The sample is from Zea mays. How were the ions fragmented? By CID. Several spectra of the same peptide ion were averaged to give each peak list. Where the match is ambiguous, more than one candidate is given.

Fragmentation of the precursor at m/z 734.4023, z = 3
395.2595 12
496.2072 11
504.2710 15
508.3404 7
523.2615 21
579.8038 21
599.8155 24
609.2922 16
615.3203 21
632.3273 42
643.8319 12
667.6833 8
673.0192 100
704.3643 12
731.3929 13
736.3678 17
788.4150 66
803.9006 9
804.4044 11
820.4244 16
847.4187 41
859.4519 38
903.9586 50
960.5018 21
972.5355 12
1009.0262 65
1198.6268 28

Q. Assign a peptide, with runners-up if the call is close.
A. {"ALPLLSAEHAPELAGVQESLR": "high, 99%"}

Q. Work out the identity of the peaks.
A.
b4	395.2595
y4	504.2710
b5	508.3404
y11^2+	599.8155
b12^2+	615.3203
y5	632.3273
y19^3+	673.0192
y6	731.3929
y7	788.4150
y15^2+	803.9006
y15^2+ isotope	804.4044
y16^2+	847.4187
y8	859.4519
y17^2+	903.9586
y18^2+	960.5018
y9	972.5355
y19^2+	1009.0262
y11	1198.6268